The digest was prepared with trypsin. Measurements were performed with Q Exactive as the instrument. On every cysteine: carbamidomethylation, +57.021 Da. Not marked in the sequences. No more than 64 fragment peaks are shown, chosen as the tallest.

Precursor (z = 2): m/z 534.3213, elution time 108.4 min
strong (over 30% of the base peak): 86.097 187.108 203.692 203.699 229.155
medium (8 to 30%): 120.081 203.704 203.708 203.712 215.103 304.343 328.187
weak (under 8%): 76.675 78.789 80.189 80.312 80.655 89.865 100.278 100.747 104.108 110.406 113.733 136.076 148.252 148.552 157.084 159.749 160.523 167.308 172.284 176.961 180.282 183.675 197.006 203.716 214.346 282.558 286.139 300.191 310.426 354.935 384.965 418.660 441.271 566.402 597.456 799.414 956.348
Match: DVLLLDVAPL
Conf.: almost certain
PTMs: none | Elemental formula: C50H86N10O15 | Calculated mass: 1066.6274 Da | Precursor mass error: +0.6 ppm | Bonds covered: 5 of 9 | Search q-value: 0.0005 | Observed mass: 1066.628 Da | Peptide ends: one end was not made by the enzyme | Residues whose order the peaks leave open: D1-V2, L5-V7, P9-L10
Peaks accounted for: 86.10 [immonium L/I] | 187.11 [a2] | 215.10 [b2] | 229.16 [y2] | 286.14 [internal-DVA] | 300.19 [y3] | 328.19 [b3] | 441.27 [b4]